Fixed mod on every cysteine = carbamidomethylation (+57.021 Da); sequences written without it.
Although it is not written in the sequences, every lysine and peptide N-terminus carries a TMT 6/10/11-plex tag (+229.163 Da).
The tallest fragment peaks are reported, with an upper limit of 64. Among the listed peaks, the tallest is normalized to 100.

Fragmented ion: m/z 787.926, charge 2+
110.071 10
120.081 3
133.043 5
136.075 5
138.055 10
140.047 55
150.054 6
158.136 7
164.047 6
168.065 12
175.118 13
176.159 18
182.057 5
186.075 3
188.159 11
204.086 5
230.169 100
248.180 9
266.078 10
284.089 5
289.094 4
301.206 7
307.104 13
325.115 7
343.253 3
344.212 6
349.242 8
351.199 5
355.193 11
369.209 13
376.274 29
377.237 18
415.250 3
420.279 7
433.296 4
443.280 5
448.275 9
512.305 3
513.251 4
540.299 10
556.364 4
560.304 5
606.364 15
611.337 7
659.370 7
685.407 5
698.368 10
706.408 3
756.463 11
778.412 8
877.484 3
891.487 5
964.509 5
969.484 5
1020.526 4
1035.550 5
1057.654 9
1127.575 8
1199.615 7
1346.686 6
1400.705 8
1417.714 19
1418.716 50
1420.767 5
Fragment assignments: [(376.27, "y1 +K"), (606.36, "y3 +TE"), (778.41, "y5 +GD"), (877.48, "y6 +V"), (964.51, "y7 +S"), (1035.55, "y8 +A"), (377.24, "b1 +F"), (540.30, "b2 +Y"), (611.34, "b3 +A"), (698.37, "b4 +S"), (969.48, "b7 +VGD"), (349.24, "a1"), (512.31, "a2"), (120.08, "imm. F"), (136.08, "imm. Y"), (230.17, "whole tag")]
Interpretation: FYASVGDTEK
Assignment confidence: high
Modifications: only the fixed ones
Calculated mass: 1573.8394 Da
Bond coverage: 7 of 9
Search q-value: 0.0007
Protein match: C2 domain-containing protein (NEMVEDRAFT_v1g118383, A7SHC5)
Residues: 7-16

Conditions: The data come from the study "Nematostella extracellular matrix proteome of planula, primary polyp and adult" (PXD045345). This one is from Nematostella vectensis. Mesoglea decellularized with N-lauryl-sarcosinate and water washes; proteins solubilized in 1 M DTT at 90 °C, TCA precipitated, SP3 trypsin digestion, TMT10plex labelling pooled as TMT9plex, offline high pH RP fractionation, LC-MS/MS on Q Exactive. Recorded for this sample: material: decellularized mesoglea (extracellular matrix). Peptides were generated by digestion with trypsin. The data come from Q Exactive.